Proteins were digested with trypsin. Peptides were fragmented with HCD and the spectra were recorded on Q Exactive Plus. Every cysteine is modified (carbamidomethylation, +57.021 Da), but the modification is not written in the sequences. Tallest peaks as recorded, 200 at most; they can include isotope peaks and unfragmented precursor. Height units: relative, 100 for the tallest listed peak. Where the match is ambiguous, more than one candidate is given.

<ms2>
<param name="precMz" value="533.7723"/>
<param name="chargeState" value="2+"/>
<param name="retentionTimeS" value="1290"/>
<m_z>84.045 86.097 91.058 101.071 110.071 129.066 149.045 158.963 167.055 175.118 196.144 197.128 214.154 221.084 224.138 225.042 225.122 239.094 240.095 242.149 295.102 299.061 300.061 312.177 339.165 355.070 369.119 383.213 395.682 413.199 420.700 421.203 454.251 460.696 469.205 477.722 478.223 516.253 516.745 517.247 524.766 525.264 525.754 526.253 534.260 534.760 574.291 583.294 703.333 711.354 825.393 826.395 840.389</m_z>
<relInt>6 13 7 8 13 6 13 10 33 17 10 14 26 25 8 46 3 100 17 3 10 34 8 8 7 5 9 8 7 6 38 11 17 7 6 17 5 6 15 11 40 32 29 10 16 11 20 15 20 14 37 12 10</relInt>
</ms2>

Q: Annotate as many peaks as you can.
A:
  524.766 parent-H2O++
  825.393 y7+
  525.264 parent-H2O++ M+1
  214.154 a2+
  454.251 y4+
  175.118 y1+
  583.294 y5+
  711.354 y6+
  110.071 immonium H
  86.097 immonium L/I
  826.395 y7+ M+1
  101.071 a1+
  383.213 y3+
  312.177 y2+
  224.138 b2-H2O+
  339.165 b3-NH3+
  413.199 y7++
  84.045 immonium E-H2O
  225.122 b2-NH3+
  242.149 b2+

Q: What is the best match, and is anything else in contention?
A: QINQEAAHR - 99%

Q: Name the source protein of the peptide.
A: E3 ubiquitin-protein ligase NEDD4-like (NEDD4L, Q96PU5), residues 239 to 247.